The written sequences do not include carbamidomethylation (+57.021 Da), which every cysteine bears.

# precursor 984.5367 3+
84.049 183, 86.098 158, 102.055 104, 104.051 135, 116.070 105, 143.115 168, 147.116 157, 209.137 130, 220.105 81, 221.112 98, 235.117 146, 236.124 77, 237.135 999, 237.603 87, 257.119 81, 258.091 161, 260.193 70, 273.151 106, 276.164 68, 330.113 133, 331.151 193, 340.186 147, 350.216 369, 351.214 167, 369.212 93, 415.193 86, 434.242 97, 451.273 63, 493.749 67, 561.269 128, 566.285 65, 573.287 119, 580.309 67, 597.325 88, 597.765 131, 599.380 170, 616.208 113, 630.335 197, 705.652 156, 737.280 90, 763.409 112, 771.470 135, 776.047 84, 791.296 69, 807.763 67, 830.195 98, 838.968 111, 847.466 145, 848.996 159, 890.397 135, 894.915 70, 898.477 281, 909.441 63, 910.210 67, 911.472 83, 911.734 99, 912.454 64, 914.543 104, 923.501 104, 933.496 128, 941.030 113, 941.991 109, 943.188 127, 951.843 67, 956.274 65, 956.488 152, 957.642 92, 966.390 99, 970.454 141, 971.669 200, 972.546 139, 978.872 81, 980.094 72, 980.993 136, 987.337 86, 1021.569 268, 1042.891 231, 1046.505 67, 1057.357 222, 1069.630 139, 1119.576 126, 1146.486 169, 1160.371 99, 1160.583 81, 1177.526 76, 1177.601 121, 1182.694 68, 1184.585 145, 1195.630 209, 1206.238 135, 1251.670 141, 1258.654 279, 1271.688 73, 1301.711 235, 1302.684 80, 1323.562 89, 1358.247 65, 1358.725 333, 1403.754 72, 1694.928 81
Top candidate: VHITDMTLPHLPGLEDLGIQATPLELK
Reliability: 0.99
Not ruled out: none
Modifications: none | Formula: C133H219N33O40S | Mass error: +1.5 ppm | Explained intensity: 32% | Measured neutral mass: 2950.588 Da | Order not shown by the fragments: V1-H2, M6-L8, P12-L14, E15-D16, G18-Q20, A21-T22, P23-E25, L26-K27
Assignments: 86.098: immonium L/I | 102.055: immonium E | 104.051: immonium M | 209.137: a2 | 237.135: b2 | 260.193: y2 | 340.186: int PLE | 350.216: b3 | 451.273: b4 | 566.285: b5 | 573.287: b10++ | 599.380: y5 | 763.409: b14++ | 771.470: y7 | 838.968: y16-NH3++ | 847.466: y16++ | 911.472: b8 | 941.991: b17++ | 972.546: y18++ | 978.872: parent-NH3+++ | 1069.630: y10 | 1182.694: y11 | 1258.654: b11 | 1301.711: y24++ | 1358.247: y25++

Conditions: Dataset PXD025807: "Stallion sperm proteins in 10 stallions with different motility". Sample organism: Equus caballus. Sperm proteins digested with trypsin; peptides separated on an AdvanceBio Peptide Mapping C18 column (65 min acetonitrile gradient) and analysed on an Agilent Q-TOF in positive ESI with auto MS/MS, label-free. The sample: material: spermatozoa; method: reversed-phase UHPLC, positive ESI, Q-TOF, auto MS/MS, label-free. Proteins were proteolysed with trypsin. Which fragmentation method? CID.